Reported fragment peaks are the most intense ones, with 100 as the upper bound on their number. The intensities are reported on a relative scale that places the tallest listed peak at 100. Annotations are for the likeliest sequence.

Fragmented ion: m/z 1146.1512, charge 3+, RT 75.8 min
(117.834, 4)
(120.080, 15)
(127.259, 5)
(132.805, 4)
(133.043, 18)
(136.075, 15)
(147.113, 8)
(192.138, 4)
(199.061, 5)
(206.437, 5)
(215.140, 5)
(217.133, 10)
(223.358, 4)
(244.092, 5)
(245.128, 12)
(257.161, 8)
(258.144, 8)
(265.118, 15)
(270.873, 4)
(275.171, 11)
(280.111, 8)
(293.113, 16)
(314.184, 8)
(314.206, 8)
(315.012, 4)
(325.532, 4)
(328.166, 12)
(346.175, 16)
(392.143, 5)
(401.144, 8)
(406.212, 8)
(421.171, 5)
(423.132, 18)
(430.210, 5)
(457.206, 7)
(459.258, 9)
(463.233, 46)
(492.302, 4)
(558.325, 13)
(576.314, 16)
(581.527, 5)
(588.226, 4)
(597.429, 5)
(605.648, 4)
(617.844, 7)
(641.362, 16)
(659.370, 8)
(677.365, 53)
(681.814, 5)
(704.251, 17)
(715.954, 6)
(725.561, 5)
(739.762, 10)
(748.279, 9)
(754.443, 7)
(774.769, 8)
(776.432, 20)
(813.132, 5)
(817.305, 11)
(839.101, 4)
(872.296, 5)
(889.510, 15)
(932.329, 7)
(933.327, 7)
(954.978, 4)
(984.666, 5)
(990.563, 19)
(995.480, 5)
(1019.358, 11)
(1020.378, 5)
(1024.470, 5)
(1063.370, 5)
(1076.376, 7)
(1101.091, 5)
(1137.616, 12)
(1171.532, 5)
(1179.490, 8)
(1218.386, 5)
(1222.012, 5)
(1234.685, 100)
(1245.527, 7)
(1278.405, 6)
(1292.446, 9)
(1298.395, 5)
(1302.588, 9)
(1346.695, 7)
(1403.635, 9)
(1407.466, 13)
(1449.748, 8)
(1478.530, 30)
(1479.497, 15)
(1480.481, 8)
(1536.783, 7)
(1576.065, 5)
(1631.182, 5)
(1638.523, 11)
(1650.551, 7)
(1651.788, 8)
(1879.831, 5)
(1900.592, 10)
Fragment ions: y1 +K (147.113); y2 +Q (275.171); y3 +M (406.212); y4 +G (463.233); y5 +I (576.314); y6 +T (677.365); y7 +V (776.432); y8 +L (889.510); y9 +T (990.563); y10 +F (1137.616); y11 +P (1234.685); y11++ (617.844); y14 +SSQ (1536.783); b2 +YE (293.113); b3 +Q (421.171); b7 (817.305); b8 +D (932.329); b9 +S (1019.358); b10 +G (1076.376); b12 +SE (1292.446); b13 +D (1407.466); b13++ (704.251); b14 +A (1478.530); b14++ (739.762); y2-H2O (257.161); y2-NH3 (258.144); a2 (265.118); int. TL (215.140); int. PF-CO (217.133); int. QD (244.092); int. PF (245.128); int. TLV (314.206); int. PFT-H2O (328.166); int. PFT (346.175); int. C(cam)FD (423.132); int. IGMQ (430.210); int. PFTL (459.258); int. PFTLV (558.325); int. PFTLVT (659.370); Imm-F (120.080); Imm-C(cam) (133.043); Imm-Y (136.075); b8 M+1 (933.327)
Peptide: YEQDSGHDSGSEDAC(cam)FDSSQPFTLVTIGMQK
Reliability: very likely, 90%
Mods: carbamidomethylation on C15
Elemental formula: C144H214N38O56S2
Theoretical neutral mass: 3435.4507 Da
Precursor neutral mass: 3435.432 Da

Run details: This sample is of Homo sapiens origin. Sample conditions: clinical group: histologically normal; time: adult; material: spinal cord; extract: basic reversed-phase peptide fractionation; method: basic reversed-phase fractionation, LTQ Orbitrap Elite; fraction: 16. Digestion protease: trypsin. The spectra were recorded with HCD fragmentation.